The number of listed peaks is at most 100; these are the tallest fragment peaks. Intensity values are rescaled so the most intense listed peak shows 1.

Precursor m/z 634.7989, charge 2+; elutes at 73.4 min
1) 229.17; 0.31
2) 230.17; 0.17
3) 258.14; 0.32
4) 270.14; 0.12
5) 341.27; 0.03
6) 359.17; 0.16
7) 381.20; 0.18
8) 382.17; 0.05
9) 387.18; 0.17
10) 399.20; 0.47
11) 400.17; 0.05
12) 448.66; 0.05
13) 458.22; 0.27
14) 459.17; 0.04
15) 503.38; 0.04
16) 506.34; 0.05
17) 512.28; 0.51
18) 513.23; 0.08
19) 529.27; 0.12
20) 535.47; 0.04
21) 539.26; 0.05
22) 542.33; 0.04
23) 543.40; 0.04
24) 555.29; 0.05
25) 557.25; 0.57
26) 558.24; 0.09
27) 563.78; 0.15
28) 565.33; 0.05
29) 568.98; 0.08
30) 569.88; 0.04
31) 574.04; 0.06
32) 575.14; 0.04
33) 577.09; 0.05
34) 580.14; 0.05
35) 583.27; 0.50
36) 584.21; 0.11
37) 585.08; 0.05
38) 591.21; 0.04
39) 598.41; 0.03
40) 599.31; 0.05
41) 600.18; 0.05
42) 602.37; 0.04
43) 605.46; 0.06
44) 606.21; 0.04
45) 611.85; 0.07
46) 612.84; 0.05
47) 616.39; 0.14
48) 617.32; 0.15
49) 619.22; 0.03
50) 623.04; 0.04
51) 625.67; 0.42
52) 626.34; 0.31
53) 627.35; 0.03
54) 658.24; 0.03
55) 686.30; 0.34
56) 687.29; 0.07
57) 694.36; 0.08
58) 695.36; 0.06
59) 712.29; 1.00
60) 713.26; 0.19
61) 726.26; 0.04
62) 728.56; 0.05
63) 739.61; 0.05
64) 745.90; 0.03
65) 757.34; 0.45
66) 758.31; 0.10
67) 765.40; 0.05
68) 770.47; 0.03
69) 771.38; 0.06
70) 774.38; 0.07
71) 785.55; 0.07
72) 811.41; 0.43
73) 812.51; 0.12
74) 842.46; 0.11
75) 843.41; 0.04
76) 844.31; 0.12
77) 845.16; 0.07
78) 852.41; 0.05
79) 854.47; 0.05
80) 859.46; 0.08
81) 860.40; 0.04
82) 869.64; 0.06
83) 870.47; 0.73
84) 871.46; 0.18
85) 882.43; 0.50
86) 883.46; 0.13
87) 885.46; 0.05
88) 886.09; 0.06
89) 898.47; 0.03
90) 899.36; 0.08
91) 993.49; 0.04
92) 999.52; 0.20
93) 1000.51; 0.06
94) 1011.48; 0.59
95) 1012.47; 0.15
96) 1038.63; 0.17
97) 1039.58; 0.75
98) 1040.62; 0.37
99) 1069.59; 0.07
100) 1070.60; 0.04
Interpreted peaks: 270.14 -> y2 +NH; 399.20 -> y3 +E; 512.28 -> y4 +L; 583.27 -> y5 +A; 712.29 -> y6 +E; 811.41 -> y7 +V; 882.43 -> y8 +A; 1011.48 -> y9 +E; 258.14 -> b2 +AW; 387.18 -> b3 +E; 458.22 -> b4 +A; 557.25 -> b5 +V; 686.30 -> b6 +E; 757.34 -> b7 +A; 870.47 -> b8 +L; 999.52 -> b9 +E; 381.20 -> y3-H2O; 565.33 -> y5-H2O; 694.36 -> y6-H2O; 993.49 -> y9-H2O; 539.26 -> b5-H2O; 852.41 -> b8-H2O; 359.17 -> a3; 529.27 -> a5; 842.46 -> a8; 625.67 -> precursor-H2O 2+; 400.17 -> y3 isotope; 459.17 -> b4 isotope; 513.23 -> y4 isotope; 558.24 -> b5 isotope; 584.21 -> y5 isotope; 687.29 -> b6 isotope; 713.26 -> y6 isotope; 758.31 -> b7 isotope; 812.51 -> y7 isotope; 871.46 -> b8 isotope; 883.46 -> y8 isotope; 1000.51 -> b9 isotope; 1012.47 -> y9 isotope
Sequence: AWEAVEALENH - 99%
Mods: none; Elemental formula: C56H81N15O19; Monoisotopic mass: 1267.5833 Da; Matched intensity: 65%; Backbone bonds with an ion: 8 of 10; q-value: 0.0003; Protein match: Mannosyl-oligosaccharide 1,2-alpha-mannosidase IA (MAN1A1, P33908); Position in protein: 568-578; Neutral mass: 1267.583 Da; Peptide ends: one end was not made by the enzyme

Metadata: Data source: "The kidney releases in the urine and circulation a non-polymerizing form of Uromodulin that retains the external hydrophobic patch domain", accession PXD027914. Sample source (organism): Homo sapiens. Conditions of this sample: method: Orbitrap Fusion Lumos, chymotrypsin digest, CID. For digestion, chymotrypsin was used. Fragmentation by CID. Fragment masses are of low resolution, good to about 0.5 m/z.